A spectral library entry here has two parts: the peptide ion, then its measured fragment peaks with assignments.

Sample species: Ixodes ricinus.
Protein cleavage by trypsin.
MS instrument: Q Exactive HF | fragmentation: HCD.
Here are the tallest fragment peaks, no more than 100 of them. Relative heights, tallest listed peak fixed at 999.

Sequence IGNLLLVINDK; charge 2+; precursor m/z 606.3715
110.072	152	?
120.081	100	?
120.177	49	?
124.169	49	?
129.103	147	y1-H2O
130.086	80	y1-NH3
136.076	288	?
146.307	53	?
147.113	128	y1
169.097	59	?
171.113	199	b2
172.072	75	internal-GN
173.129	66	?
174.403	49	?
180.223	55	?
183.114	83	?
185.166	79	internal-LV-CO
187.143	56	?
199.181	153	internal-LL-CO
200.139	216	internal-NL-CO
201.124	58	?
213.160	106	internal-LV
227.176	198	internal-LL
228.135	130	internal-NL
240.137	64	?
257.161	104	a3
262.140	178	y2
285.156	999	b3
307.283	420	?
318.296	54	?
326.245	124	internal-LLV
341.145	63	?
341.220	74	internal-NLL
353.220	360	?
359.157	163	y3-NH3
370.244	270	a4
376.184	582	y3
381.213	186	b4-NH3
398.241	235	b4
408.199	56	?
408.262	61	?
411.329	62	?
439.326	54	internal-LLLV
466.304	245	?
483.331	79	a5
489.267	560	y4
494.298	179	b5-NH3
511.325	102	b5
588.334	436	y5
593.359	105	?
701.420	711	y6
762.530	100	?
814.501	574	y7
927.586	105	y8
966.095	60	?
979.166	67	?
1041.633	93	y9
1098.656	281	y10
Confidence: very strong, 99%

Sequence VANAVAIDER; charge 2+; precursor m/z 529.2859
120.081	139	?
128.819	115	?
132.496	106	?
135.767	117	?
143.118	203	a2
158.093	148	y1-NH3
171.113	248	b2
175.119	281	y1
186.086	325	internal-AN
186.663	127	?
229.285	569	?
229.314	574	?
257.125	185	internal-ANA
285.156	428	b3
304.162	832	y2
307.285	476	?
311.172	170	?
316.036	115	?
348.149	113	?
356.192	160	b4
398.044	162	?
407.986	147	?
419.188	140	y3
449.899	139	?
594.519	132	?
603.309	999	y5
634.477	118	?
702.374	619	y6
773.409	364	y7
887.455	495	y8
Confidence: very strong, 99%

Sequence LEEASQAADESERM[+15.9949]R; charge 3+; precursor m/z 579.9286
102.055	58	imm(E)
175.118	92	y1
181.817	37	?
197.130	57	?
207.632	38	?
215.139	704	a2
216.097	59	internal-SQ
230.120	281	?
243.134	435	b2
259.091	44	internal-EE
287.136	62	internal-ASQ
307.279	197	?
372.177	68	b3
380.190	112	y6-CH4SO^2
403.497	40	?
412.191	152	y6^2
505.222	91	y8^2
508.741	124	y9-CH4SO^2
540.741	121	y9^2
596.255	68	y10-NH3^2
616.288	331	y11-CH4SO^2
639.786	51	?
648.285	111	y11^2
651.805	454	y12-CH4SO^2
683.804	228	y12^2
707.322	270	?
716.328	999	y13-CH4SO^2
739.318	92	y13-H2O^2
748.323	478	y13^2
759.365	83	?
762.838	51	?
771.842	112	?
780.849	353	y14-CH4SO^2
803.842	86	y14-H2O^2
812.847	182	y14^2
1700.709	45	?
1747.645	61	?
Confidence: very strong, 99%